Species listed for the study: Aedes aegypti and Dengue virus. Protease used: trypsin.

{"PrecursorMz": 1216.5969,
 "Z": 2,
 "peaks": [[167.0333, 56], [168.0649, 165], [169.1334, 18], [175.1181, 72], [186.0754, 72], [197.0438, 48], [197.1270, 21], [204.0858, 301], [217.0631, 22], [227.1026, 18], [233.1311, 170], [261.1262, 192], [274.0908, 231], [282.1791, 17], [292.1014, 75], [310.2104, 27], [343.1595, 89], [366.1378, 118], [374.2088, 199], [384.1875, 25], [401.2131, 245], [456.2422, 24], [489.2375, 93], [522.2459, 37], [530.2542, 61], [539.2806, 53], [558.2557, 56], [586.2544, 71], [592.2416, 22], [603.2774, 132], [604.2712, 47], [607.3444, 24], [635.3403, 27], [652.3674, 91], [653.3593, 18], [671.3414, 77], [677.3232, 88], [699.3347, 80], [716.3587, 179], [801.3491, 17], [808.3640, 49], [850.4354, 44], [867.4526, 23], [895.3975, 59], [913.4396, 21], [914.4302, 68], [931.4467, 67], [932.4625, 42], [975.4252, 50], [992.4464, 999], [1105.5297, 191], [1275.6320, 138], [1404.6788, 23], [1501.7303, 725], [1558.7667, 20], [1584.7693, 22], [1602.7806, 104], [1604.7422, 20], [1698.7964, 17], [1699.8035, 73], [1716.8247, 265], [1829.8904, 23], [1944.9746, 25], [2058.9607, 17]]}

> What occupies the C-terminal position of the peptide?
That is arginine (R).

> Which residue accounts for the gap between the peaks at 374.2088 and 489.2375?
The interval measures 115.0287 and matches aspartate (D), residue mass 115.0269.

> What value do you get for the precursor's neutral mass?
2431.179 Da, i.e. (m/z − 1.00728) × 2.

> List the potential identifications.
M[Oxidation]LLDNINTPEGIIPSMFEPER - very high

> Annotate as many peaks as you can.
- 175.1181: y1
- 401.2131: y3
- 530.2542: y4
- 677.3232: y5
- 808.3640: y6
- 895.3975: y7
- 992.4464: y8
- 1105.5297: y9
- 1275.6320: y11
- 1404.6788: y12
- 1501.7303: y13
- 1602.7806: y14
- 1716.8247: y15
- 1829.8904: y16
- 2058.9607: y18
- 261.1262: b2
- 374.2088: b3
- 489.2375: b4
- 603.2774: b5
- 716.3587: b6
- 931.4467: b8
- 384.1875: y3-17
- 975.4252: y8-17
- 1584.7693: y14-18
- 1698.7964: y15-18
- 1699.8035: y15-17
- 197.1270: b2-64
- 310.2104: b3-64
- 539.2806: b5-64
- 586.2544: b5-17
- 652.3674: b6-64
- 699.3347: b6-17
- 867.4526: b8-64
- 913.4396: b8-18
- 914.4302: b8-17
- 233.1311: a2
- 227.1026: internal-PE
- 343.1595: internal-LDN
- 456.2422: internal-LLDN
- 592.2416: internal-PSMFE
- 607.3444: internal-PEGIIP

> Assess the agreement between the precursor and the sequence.
Calculation gives m/z 1216.5954, hence an error of +1.2 ppm.

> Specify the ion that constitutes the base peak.
m/z 992.4464 corresponds to y8, i.e. the last 8 residues (PSMFEPER), charge 1+.

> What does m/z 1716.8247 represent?
Peak at m/z 1716.8247, assigned y15: the last 15 residues (NTPEGIIPSMFEPER), charge 1+.

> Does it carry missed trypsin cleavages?
No missed sites.